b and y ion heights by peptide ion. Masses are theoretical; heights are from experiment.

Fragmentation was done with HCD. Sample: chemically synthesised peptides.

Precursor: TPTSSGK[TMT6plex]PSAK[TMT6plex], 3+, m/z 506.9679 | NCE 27
* 523.342;999 y6 2+
* 660.898;999 y9 2+
* 566.858;940 y7 2+
* 494.831;752 y5 2+
* 610.374;740 y8 2+
* 199.108;282 b2
* 474.219;141 b5
* 300.155;106 b3
* 387.187;106 b4
* 376.276;82 y1
* 531.241;82 b6
* 709.424;71 y10 2+

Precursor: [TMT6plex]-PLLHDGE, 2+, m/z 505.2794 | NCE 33
* 553.391;999 b3
* 440.307;380 b2
* 403.242;280 b5 2+
* 345.729;230 b4 2+
* 690.450;230 b4
* 457.168;170 y4
* 431.753;150 b6 2+
* 320.109;130 y3
* 148.060;110 y1
* 205.082;30 y2

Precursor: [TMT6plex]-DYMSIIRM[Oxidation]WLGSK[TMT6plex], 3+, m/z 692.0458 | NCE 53
* 345.197;999 b1
* 726.333;909 b4
* 508.260;619 b2
* 639.301;579 b3
* 376.276;569 y1
* 520.329;480 y3
* 839.417;370 b5
* 633.413;200 y4
* 463.308;160 y2
* 952.501;90 b6
* 819.493;70 y5
* 554.805;60 b7 2+

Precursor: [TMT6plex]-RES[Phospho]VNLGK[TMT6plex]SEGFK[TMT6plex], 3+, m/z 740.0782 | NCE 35
* 376.276;999 y1
* 386.271;420 b1
* 580.366;410 y3
* 768.961;270 y10 2+
* 605.863;260 y7 2+
* 796.440;240 y5
* 719.427;230 y9 2+
* 662.405;210 y8 2+
* 515.314;140 b2
* 523.344;120 y2
* 852.460;110 y11 2+
* 709.408;100 y4
* 577.353;90 y6 2+

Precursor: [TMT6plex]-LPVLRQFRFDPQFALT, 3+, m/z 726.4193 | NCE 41
* 751.446;999 b10 2+
* 343.254;666 b1
* 539.375;235 b3
* 620.398;118 b8 2+
* 233.150;98 y2
* 404.784;98 b5 2+
* 652.460;98 b4
* 864.001;98 b12 2+
* 120.066;78 y1
* 693.932;78 b9 2+
* 799.972;78 b11 2+
* 676.366;59 y6
* 918.002;39 y15 2+
* 937.536;39 b13 2+
* 440.307;20 b2
* 542.347;20 b7 2+

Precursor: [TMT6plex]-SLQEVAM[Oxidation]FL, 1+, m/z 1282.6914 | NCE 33
* 687.387;999 b4
* 786.456;779 b5
* 857.493;749 b6
* 558.345;350 b3
* 430.286;190 b2
* 1004.528;180 b7
* 317.202;160 b1
* 1151.597;60 b8
* 279.170;20 y2

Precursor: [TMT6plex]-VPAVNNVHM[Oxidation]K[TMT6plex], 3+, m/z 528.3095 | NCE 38
* 329.239;999 b1
* 497.328;999 b3
* 824.483;960 b6
* 376.276;842 y1
* 710.440;803 b5
* 523.311;509 y2
* 330.689;470 y3 2+
* 923.551;470 b7
* 660.370;313 y3
* 530.809;157 b8 2+
* 627.845;137 y9 2+
* 380.223;59 y4 2+
* 494.266;39 y6 2+
* 604.326;39 b9 2+
* 759.438;39 y4
* 426.291;20 b2

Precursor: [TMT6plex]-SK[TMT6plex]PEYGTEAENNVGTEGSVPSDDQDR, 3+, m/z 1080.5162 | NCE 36
* 832.343;999 y7
* 889.952;779 b12 2+
* 1362.577;609 y13
* 832.930;579 b11 2+
* 675.869;500 b8 2+
* 775.909;460 b10 2+
* 1075.465;440 y10
* 711.387;360 b9 2+
* 418.204;340 y3
* 533.231;310 y4
* 175.119;250 y1
* 939.486;240 b13 2+
* 674.460;210 b2
* 1204.508;170 y11
* 450.781;140 b4 2+
* 931.412;140 y8
* 611.348;130 b7 2+
* 1305.555;130 y12
* 967.997;120 b14 2+
* 1350.731;120 b8
* 1018.444;110 y9
* 900.555;90 b4
* 1461.645;90 y14
* 532.313;70 b5 2+
* 735.290;70 y6
* 1063.619;70 b5
* 337.734;60 b2 2+
* 560.824;60 b6 2+
* 1421.768;60 b9
* 1550.810;60 b10
* 1083.042;50 b16 2+
* 1155.068;50 b18 2+
* 1221.688;50 b7
* 317.202;40 b1
* 416.675;40 y7 2+
* 648.258;40 y5
* 1120.640;40 b6
* 1575.688;40 y15
* 1111.552;30 b17 2+
* 1664.853;30 b11
* 290.146;20 y2
* 1689.731;20 y16
* 1778.896;20 b12
* 1533.215;10 b25 2+
* 1818.774;10 y17